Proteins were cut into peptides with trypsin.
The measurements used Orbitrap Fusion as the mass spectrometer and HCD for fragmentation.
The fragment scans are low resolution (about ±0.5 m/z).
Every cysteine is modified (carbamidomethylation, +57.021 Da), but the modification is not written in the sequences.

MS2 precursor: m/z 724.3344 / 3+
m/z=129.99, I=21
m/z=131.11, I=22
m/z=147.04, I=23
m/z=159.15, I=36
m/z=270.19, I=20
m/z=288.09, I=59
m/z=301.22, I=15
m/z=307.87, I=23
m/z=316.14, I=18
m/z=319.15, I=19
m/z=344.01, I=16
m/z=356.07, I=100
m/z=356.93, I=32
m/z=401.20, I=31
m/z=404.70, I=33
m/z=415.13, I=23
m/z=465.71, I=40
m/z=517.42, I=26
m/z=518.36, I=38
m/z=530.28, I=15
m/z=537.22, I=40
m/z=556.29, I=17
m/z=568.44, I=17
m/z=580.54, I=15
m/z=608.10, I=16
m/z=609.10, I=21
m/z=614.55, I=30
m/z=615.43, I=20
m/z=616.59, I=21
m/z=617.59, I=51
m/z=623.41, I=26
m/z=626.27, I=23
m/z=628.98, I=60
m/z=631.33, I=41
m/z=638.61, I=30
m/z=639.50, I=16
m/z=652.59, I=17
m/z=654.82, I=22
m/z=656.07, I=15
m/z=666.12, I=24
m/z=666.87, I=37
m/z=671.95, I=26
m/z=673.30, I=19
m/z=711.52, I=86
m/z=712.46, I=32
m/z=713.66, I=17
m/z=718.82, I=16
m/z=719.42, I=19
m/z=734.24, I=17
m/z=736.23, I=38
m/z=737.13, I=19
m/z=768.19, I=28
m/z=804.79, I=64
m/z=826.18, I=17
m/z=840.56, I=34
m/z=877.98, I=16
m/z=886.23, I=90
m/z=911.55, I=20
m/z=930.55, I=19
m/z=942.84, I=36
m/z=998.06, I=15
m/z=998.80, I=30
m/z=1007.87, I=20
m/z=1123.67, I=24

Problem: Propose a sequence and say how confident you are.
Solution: {"SAEIYHYMQHASDYGLSAK": "99%"}

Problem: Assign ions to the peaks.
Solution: a2 = 131.11 | y1 = 147.04 | b2 = 159.15 | b3-H2O = 270.19 | b3 = 288.09 | b4 = 401.20 | y16 3+ = 628.98 | y6 = 638.61 | y6 isotope = 639.50 | y17 3+ = 671.95 | y13 2+ = 736.23 | y14 2+ = 804.79 | y8 = 840.56 | y15 2+ = 886.23 | y9 = 911.55 | y16 2+ = 942.84 | b9 = 1123.67

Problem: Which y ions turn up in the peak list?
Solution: y1, y6, y8, y9, y13, y14, y15, y16 and y17.